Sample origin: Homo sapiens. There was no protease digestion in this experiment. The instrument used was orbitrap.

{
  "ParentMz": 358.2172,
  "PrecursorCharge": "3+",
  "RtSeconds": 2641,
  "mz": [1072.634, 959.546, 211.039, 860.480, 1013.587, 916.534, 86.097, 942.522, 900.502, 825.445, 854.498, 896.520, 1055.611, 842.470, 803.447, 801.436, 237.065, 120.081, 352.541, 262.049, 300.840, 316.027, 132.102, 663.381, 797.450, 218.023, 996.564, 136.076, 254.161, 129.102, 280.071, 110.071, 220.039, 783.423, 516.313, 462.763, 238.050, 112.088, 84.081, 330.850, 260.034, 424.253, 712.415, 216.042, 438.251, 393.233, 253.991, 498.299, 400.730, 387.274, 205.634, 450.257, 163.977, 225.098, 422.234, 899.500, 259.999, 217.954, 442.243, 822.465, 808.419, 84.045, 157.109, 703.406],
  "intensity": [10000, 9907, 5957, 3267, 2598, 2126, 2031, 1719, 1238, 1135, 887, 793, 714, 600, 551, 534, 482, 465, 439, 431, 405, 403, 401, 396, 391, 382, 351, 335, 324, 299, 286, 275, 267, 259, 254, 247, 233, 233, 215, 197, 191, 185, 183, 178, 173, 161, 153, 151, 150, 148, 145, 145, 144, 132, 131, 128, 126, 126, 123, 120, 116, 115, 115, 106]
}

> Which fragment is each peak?
ion	m/z
immonium E-H2O	84.045
immonium L/I	86.097
immonium R-NH3	112.088
immonium F	120.081
y1	132.102
b3^2	205.634
b2	254.161
parent-NH3^3	352.541
y3	387.274
b3-NH3	393.233
y7-NH3^2	450.257
b7-NH3^2	462.763
y4-H2O	498.299
y4	516.313
y5	663.381
b6-NH3	825.445
b6	842.470
y7	916.534
parent	1072.634

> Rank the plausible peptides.
RPRFERVL
Assignment confidence: confident, 99%
Alternatives: n/a

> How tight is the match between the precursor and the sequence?
From the calculated m/z, 358.2173, an error of -0.3 ppm follows.

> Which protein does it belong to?
cAMP-dependent protein kinase type I-beta regulatory subunit (PRKAR1B, P31321), residues 352 to 359 (other genes whose proteins hold it: 1).

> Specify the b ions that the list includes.
b2, b3 and b6.

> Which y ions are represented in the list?
y1, y3, y4, y5 and y7.